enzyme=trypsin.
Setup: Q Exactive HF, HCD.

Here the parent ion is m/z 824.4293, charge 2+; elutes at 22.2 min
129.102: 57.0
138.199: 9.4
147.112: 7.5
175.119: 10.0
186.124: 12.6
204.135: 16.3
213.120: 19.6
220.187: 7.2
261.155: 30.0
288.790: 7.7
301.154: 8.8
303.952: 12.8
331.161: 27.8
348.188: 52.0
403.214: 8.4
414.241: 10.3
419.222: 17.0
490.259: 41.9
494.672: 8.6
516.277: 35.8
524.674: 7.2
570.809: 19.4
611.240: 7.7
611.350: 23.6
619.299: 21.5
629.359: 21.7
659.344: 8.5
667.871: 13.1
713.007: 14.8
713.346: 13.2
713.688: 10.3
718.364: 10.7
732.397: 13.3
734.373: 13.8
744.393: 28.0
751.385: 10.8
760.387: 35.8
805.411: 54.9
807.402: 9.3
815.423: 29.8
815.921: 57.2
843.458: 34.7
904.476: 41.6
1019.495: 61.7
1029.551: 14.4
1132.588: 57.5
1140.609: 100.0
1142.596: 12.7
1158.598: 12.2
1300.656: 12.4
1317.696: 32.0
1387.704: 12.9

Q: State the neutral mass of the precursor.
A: Subtract 1.00728 from the m/z and multiply the result by 2: 1646.844 Da.

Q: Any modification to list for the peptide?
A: No reportable modification.

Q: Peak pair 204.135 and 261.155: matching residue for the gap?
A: The interval measures 57.020 and matches glycine (G), residue mass 57.021.

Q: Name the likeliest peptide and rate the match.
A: KSDGKIDVSVEAASGGK [secure, 99%]

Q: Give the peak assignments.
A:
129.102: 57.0 [y1-H2O]
138.199: 9.4 [unknown]
147.112: 7.5 [y1]
175.119: 10.0 [unknown]
186.124: 12.6 [y2-H2O]
204.135: 16.3 [y2]
213.120: 19.6 [unknown]
220.187: 7.2 [unknown]
261.155: 30.0 [y3]
288.790: 7.7 [unknown]
301.154: 8.8 [unknown]
303.952: 12.8 [unknown]
331.161: 27.8 [b3]
348.188: 52.0 [y4]
403.214: 8.4 [y9^2]
414.241: 10.3 [unknown]
419.222: 17.0 [y5]
490.259: 41.9 [y6]
494.672: 8.6 [unknown]
516.277: 35.8 [b5]
524.674: 7.2 [unknown]
570.809: 19.4 [b11-H2O^2]
611.240: 7.7 [unknown]
611.350: 23.6 [b6-H2O]
619.299: 21.5 [y7]
629.359: 21.7 [b6]
659.344: 8.5 [y14^2]
667.871: 13.1 [unknown]
713.007: 14.8 [unknown]
713.346: 13.2 [unknown]
713.688: 10.3 [unknown]
718.364: 10.7 [y8]
732.397: 13.3 [unknown]
734.373: 13.8 [unknown]
744.393: 28.0 [b7]
751.385: 10.8 [b16^2]
760.387: 35.8 [y16^2]
805.411: 54.9 [y9]
807.402: 9.3 [unknown]
815.423: 29.8 [parent-H2O^2]
815.921: 57.2 [parent-NH3^2]
843.458: 34.7 [b8]
904.476: 41.6 [y10]
1019.495: 61.7 [y11]
1029.551: 14.4 [b10]
1132.588: 57.5 [y12]
1140.609: 100.0 [b11-H2O]
1142.596: 12.7 [unknown]
1158.598: 12.2 [b11]
1300.656: 12.4 [b13]
1317.696: 32.0 [y14]
1387.704: 12.9 [b14]

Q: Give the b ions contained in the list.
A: b3, b5, b6, b7, b8, b10, b11, b13, b14 and b16.

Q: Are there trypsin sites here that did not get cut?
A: Count: 2. Location: after K1 and K5.

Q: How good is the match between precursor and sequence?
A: m/z calculated: 824.4310. Resulting error: -2.1 ppm.